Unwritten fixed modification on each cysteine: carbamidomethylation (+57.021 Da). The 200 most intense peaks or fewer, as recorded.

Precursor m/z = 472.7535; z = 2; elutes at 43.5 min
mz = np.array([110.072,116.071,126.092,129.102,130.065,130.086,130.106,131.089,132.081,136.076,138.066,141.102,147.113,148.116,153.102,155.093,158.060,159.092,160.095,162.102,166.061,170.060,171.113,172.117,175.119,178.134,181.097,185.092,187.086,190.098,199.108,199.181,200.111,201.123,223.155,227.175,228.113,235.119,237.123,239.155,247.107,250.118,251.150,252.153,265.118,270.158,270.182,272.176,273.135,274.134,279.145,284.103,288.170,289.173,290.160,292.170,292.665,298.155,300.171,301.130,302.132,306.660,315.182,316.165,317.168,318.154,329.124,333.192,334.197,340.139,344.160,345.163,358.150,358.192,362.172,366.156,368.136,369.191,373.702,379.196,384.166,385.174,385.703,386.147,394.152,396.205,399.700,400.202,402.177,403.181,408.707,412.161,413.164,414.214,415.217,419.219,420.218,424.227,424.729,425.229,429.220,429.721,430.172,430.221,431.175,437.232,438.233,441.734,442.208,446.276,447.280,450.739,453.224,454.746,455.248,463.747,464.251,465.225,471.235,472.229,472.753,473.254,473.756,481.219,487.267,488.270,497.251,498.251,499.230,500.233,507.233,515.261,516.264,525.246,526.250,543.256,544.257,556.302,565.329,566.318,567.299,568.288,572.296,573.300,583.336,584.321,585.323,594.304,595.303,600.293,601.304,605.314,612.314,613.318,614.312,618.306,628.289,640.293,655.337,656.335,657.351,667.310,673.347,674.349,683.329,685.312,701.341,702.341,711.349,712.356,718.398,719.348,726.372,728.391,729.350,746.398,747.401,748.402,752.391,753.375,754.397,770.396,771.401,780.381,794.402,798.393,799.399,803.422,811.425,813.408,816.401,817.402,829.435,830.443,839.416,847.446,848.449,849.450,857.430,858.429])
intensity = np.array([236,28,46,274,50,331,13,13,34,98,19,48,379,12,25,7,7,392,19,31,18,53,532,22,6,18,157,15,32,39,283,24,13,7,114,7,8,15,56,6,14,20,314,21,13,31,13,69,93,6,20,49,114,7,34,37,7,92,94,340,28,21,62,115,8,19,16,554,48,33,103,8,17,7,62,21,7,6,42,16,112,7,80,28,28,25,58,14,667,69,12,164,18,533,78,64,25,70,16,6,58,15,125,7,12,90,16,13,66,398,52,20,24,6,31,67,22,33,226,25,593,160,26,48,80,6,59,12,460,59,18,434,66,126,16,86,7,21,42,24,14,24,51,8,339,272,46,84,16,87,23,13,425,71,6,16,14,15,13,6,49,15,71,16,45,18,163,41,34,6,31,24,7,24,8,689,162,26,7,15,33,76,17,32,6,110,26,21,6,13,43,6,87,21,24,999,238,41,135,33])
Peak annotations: 147.113 = y1 +K; 333.192 = y2 +W; 446.276 = y3 +L; 583.336 = y4 +H; 292.170 = y4 2+; 746.398 = y5 +Y; 373.702 = y5 2+; 847.446 = y6 +T; 424.227 = y6 2+; 199.108 = b2 +PT; 362.172 = b3 +Y; 499.230 = b4 +H; 250.118 = b4 2+; 612.314 = b5 +L; 306.660 = b5 2+; 798.393 = b6 +W; 399.700 = b6 2+; 129.102 = y1-H2O; 130.086 = y1-NH3; 315.182 = y2-H2O; 316.165 = y2-NH3; 829.435 = y6-H2O; 181.097 = b2-H2O; 344.160 = b3-H2O; 481.219 = b4-H2O; 594.304 = b5-H2O; 780.381 = b6-H2O; 171.113 = a2; 471.235 = a4; 584.321 = a5; 770.396 = a6; 463.747 = parent-H2O 2+; 472.753 = parent 2+; 223.155 = int. HL-CO; 237.123 = int. TY-CO; 247.107 = int. TY-H2O; 251.150 = int. HL; 265.118 = int. TY; 272.176 = int. LW-CO; 273.135 = int. YH-CO; 300.171 = int. LW; 301.130 = int. YH; 384.166 = int. TYH-H2O; 402.177 = int. TYH; 414.214 = int. YHL; 437.232 = int. HLW; 515.261 = int. TYHL; 600.293 = int. YHLW; 110.072 = imm H; 136.076 = imm Y; 159.092 = imm W; 130.106 = y1-H2O iso1; 131.089 = y1-NH3 iso1; 148.116 = y1 iso1; 160.095 = imm W iso1; 172.117 = a2 iso1; 200.111 = b2 iso1; 252.153 = int. HL iso1; 302.132 = int. YH iso1; 317.168 = y2-NH3 iso1; 334.197 = y2 iso1; 345.163 = b3-H2O iso1; 385.174 = int. TYH-H2O iso1; 400.202 = b6 2+ iso1; 403.181 = int. TYH iso1; 415.217 = int. YHL iso1; 424.729 = y6 2+ iso1; 425.229 = y6 2+ iso2; 438.233 = int. HLW iso1; 447.280 = y3 iso1; 464.251 = parent-H2O 2+ iso1; 473.254 = parent 2+ iso1; 473.756 = parent 2+ iso2; 500.233 = b4 iso1; 516.264 = int. TYHL iso1; 585.323 = a5 iso1; 595.303 = b5-H2O iso1; 613.318 = b5 iso1; 747.401 = y5 iso1; 748.402 = y5 iso2; 771.401 = a6 iso1; 799.399 = b6 iso1; 830.443 = y6-H2O iso1; 848.449 = y6 iso1; 849.450 = y6 iso2
Peptide call: PTYHLWK, probability 99%
Mods: none; Precursor error: +0.9 ppm; Matched intensity: 79%; Bond coverage: 6 of 6; Observed mass: 943.492 Da; Stretches of unproven order: none

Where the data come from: Source organism: Homo sapiens. MS2 fragmentation method: HCD.